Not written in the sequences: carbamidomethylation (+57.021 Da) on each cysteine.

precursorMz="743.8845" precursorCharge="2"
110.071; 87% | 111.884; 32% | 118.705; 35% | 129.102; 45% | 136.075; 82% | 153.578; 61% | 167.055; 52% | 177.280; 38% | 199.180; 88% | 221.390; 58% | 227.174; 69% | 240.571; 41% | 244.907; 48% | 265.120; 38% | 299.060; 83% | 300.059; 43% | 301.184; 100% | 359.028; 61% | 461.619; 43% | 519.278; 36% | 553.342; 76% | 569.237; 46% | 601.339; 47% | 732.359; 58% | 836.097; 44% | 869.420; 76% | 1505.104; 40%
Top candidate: LIYEVHMVNSPGK (confident)
Modifications: none
Molecular formula: C67H107N17O19S
Mass error: -7.1 ppm
Intensity explained: 45%
Backbone bonds with an ion: 6 of 12
Species: Nitrospira moscoviensis
Precursor neutral mass: 1485.754 Da
Order taken from the database: Y3-E4, V8-S10, P11-K13
Annotation:
110.071; 87% "immonium H" | 111.884; 32% "?" | 118.705; 35% "?" | 129.102; 45% "y(1)-H2O+" | 136.075; 82% "immonium Y" | 153.578; 61% "?" | 167.055; 52% "?" | 177.280; 38% "?" | 199.180; 88% "a(2)+" | 221.390; 58% "?" | 227.174; 69% "b(2)+" | 240.571; 41% "?" | 244.907; 48% "?" | 265.120; 38% "?" | 299.060; 83% "?" | 300.059; 43% "?" | 301.184; 100% "y(3)+" | 359.028; 61% "?" | 461.619; 43% "?" | 519.278; 36% "b(4)+" | 553.342; 76% "?" | 569.237; 46% "?" | 601.339; 47% "y(6)+" | 732.359; 58% "y(7)+" | 836.097; 44% "?" | 869.420; 76% "y(8)+" | 1505.104; 40% "?"

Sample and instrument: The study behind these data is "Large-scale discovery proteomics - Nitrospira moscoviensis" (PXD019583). Biological source: Nitrospira moscoviensis. Sample details: run type: fraction series; strain: M-1; genome: NZ_CP011801.1; material: cells; medium: NOB mineral salts medium with nitrite; setting: membrane bioreactor, steady state; extract: soluble protein fraction, high pH reversed-phase fractionated; fraction: high pH fraction 6. enzyme=trypsin. The spectra were recorded on Q Exactive.